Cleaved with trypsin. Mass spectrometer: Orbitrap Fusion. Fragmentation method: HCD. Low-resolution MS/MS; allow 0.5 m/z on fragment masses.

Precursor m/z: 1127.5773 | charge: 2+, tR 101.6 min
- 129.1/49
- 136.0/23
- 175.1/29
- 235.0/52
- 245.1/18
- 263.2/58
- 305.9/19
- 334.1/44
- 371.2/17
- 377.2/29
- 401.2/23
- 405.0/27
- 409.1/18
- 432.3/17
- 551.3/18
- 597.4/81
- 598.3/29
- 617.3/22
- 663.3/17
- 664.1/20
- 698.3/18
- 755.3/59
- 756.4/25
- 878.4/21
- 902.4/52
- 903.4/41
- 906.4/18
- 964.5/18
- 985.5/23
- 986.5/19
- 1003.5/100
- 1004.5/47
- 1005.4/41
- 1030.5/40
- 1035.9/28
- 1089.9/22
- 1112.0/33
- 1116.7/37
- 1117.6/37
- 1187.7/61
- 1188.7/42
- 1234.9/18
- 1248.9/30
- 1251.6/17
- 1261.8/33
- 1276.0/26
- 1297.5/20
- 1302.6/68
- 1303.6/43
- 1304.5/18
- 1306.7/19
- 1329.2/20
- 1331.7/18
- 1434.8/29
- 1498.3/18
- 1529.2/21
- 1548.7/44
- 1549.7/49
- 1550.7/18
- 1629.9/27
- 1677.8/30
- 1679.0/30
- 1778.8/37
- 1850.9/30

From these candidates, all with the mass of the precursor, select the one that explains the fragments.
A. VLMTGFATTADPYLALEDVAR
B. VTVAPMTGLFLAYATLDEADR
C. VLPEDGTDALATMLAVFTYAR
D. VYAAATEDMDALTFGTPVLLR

D
A count of matched b and y ions gives 2 for A, 2 for B, 4 for C and 17 for D.

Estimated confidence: firm, 99%
Ions assigned:
immonium Y: 136.0
y1: 175.1
a2: 235.0
b2-H2O: 245.1
b2: 263.2
b3: 334.1
a4: 377.2
y3: 401.2
b4: 405.0
y5: 597.4
y5 iso1: 598.3
y6: 698.3
y7: 755.3
y7 iso1: 756.4
y8: 902.4
y9-H2O: 985.5
y9: 1003.5
y9 iso1: 1004.5
y10: 1116.7
y11: 1187.7
y11 iso1: 1188.7
b12: 1251.6
y12: 1302.6
y12 iso1: 1303.6
y14: 1548.7
y14 iso1: 1549.7
y15: 1677.8
y15 iso1: 1679.0
y16: 1778.8